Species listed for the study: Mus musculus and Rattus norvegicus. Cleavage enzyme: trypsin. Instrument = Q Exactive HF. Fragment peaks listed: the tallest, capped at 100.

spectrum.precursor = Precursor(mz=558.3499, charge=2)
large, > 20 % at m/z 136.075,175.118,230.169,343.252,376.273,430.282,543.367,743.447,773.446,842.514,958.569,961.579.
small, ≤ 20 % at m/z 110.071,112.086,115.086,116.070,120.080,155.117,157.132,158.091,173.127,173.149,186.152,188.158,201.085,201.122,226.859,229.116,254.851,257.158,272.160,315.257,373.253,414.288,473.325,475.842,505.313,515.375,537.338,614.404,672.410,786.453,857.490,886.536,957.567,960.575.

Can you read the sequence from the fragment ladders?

Precursor neutral mass is 1114.685 Da (m/z 558.3499, charge state 2+).

y-ion ladder, read starting at the C-terminus, from H2O plus a proton (19.018):
y1 175.118: +156.100 = R
y3 373.253: +198.135 = tentatively V + V
y? 773.446: +400.193 = a stretch that the mass alone does not identify
Delta (MH+ - last y): 342.25 = L/I with the terminal +229.16

The b series is read from the N-terminus and starts from a proton (1.007):
b1 343.252: +342.245 = L/I with the terminal +229.16
b2 430.282: +87.030 = S
b3 543.367: +113.085 = L/I
b4 614.404: +71.037 = A
b5 743.447: +129.043 = E
b6 842.514: +99.067 = V
Taking water and the last b ion from MH+ leaves 255.17 = a mass that would fit R + V

From b 842.514, y 175.118 and the neutral mass: 99.07 = V

Peptide match (+229.16)-LSIAEVVR; calc. mass 1114.691 Da. These steps cannot tell L from I.

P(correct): 0.99
Ions assigned:
175.118 y1
373.253 y3
773.446 y7
343.252 b1
430.282 b2
543.367 b3
614.404 b4
743.447 b5
842.514 b6
158.091 y1-NH3
257.158 y2-NH3
315.257 a1
515.375 a3
173.127 SI-CO internal
201.085 AE internal
201.122 SI internal
229.116 EV internal
272.160 SIA internal
112.086 R-NH3 immonium
230.169 tag ion